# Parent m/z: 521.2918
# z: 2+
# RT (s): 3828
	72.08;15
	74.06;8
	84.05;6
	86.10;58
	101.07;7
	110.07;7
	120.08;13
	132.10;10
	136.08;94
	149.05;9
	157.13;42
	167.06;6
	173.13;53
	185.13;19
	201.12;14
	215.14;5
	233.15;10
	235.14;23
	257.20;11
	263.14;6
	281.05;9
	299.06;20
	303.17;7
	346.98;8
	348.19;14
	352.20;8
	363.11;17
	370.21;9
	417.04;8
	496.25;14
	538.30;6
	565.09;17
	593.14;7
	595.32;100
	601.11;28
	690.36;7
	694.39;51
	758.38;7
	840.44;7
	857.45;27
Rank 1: ALYVGYTRV (prob. 0.99)
Monoisotopic mass: 1040.5655 Da
Mass error: +3.4 ppm
Matched intensity: 59%
Cleavages seen: 4 of 8
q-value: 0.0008
Protein: Phospholipid phosphatase 2 (PLPP2, O43688)
Position in protein: 207-215
Measured neutral mass: 1040.569 Da
Peak assignments:
72.08,imm V
74.06,imm T
86.10,imm L/I
136.08,imm Y
157.13,a(2)
185.13,b(2)
235.14,int. YV-CO
263.14,int. YV
348.19,b(3)
538.30,y(4)
595.32,y(5)
694.39,y(6)
857.45,y(7)

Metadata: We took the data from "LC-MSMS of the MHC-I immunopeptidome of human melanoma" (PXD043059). Species: Homo sapiens. The sample: extract: MHC class I immunoprecipitated peptides. The analysis was done without digesting the sample with a protease. MS/MS acquired on orbitrap.